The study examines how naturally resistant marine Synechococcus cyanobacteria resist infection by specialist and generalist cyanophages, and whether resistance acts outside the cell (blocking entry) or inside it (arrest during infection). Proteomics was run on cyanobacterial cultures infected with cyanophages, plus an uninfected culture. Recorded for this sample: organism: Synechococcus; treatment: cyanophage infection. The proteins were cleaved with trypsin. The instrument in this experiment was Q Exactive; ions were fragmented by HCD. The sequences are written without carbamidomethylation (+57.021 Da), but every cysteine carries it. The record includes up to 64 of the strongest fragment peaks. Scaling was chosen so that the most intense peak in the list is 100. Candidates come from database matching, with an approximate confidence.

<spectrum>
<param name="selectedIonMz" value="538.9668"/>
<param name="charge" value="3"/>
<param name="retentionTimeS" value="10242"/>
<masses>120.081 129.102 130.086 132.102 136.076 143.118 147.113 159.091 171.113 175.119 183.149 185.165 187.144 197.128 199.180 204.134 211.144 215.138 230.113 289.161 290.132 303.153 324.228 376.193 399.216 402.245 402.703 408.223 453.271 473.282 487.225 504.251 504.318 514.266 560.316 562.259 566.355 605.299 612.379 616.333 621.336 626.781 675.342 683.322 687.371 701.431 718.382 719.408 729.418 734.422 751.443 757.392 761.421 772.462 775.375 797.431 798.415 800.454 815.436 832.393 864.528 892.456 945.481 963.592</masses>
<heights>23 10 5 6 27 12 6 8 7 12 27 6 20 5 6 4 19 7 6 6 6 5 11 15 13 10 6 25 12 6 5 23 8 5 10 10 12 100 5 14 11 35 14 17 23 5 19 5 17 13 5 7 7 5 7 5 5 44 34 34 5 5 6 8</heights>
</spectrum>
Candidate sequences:
  IPLLEYAPITQNSR (99%)
Mods: none
Elemental formula: C73H119N19O22
Explained intensity: 59%
Cleavages seen: 10 of 13
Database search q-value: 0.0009
Measured neutral mass: 1613.879 Da
Order not fixed by the main ion series: I1-P2, L4-E5, N12-S13
Peak assignments: 175.119 = y1 +R, 376.193 = y3 +NS, 504.251 = y4 +Q, 605.299 = y5 +T, 303.153 = y5++, 718.382 = y6 +I, 815.436 = y7 +P, 408.223 = y7++, 211.144 = b2 +IP, 324.228 = b3 +L, 566.355 = b5 +LE, 729.418 = b6 +Y, 800.454 = b7 +A, 487.225 = y4-NH3, 797.431 = y7-H2O, 798.415 = y7-NH3, 399.216 = y7-H2O++, 183.149 = a2, 772.462 = a7, 187.144 = internal-IT-CO, 197.128 = internal-IT-H2O, 215.138 = internal-IT, 230.113 = internal-TQ, 453.271 = internal-PLLE, 616.333 = internal-PLLEY, 687.371 = internal-PLLEYA, 136.076 = imm Y